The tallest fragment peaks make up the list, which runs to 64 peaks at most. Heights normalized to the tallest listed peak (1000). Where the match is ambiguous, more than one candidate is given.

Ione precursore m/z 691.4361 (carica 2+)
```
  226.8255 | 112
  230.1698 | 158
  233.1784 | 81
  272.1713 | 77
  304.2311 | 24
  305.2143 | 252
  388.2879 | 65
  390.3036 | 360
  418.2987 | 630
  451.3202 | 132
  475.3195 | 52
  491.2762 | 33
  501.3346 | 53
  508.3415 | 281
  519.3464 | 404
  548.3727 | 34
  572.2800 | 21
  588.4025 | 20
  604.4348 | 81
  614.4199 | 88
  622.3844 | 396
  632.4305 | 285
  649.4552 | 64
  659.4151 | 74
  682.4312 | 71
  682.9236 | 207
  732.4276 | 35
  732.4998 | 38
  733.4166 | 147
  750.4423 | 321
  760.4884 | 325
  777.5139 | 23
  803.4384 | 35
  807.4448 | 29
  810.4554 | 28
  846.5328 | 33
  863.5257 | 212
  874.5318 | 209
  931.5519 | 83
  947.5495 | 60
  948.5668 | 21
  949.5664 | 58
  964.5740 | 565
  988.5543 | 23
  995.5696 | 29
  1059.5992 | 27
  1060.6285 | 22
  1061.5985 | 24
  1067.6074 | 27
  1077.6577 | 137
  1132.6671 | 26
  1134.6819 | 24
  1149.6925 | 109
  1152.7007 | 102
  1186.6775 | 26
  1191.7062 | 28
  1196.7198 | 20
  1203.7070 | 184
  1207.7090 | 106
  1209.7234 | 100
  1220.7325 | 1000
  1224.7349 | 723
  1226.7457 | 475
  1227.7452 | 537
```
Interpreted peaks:
- y1 +K(tmtpro), 451.3202
- y2 +G, 508.3415
- y3 +N, 622.3844
- y4 +Q, 750.4423
- y5 +L, 863.5257
- y6 +T, 964.5740
- b1 +(tmtpro)-I, 418.2987
- b2 +T, 519.3464
- b3 +L, 632.4305
- b4 +Q, 760.4884
- b5 +N, 874.5318
- b6 +G, 931.5519
- y4-H2O, 732.4276
- y4-NH3, 733.4166
- y6-NH3, 947.5495
- b2-H2O, 501.3346
- b3-H2O, 614.4199
- a1, 390.3036
- a3, 604.4348
- a5, 846.5328
- p-H2O^2+, 682.4312
- p-NH3^2+, 682.9236
- tag ion, 305.2143
Peptide: (tmtpro)-ITLQNGK(tmtpro)
Match confidence: very high, 99%
Monoisotopic mass: 1380.8586 Da; Precursor error: -0.7 ppm; Intensity explained: 52%; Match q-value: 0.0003; Measured neutral mass: 1380.858 Da; Order not fixed by the main ion series: none

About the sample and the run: The proteins underwent trypsin digestion. MS used: Orbitrap Fusion Lumos.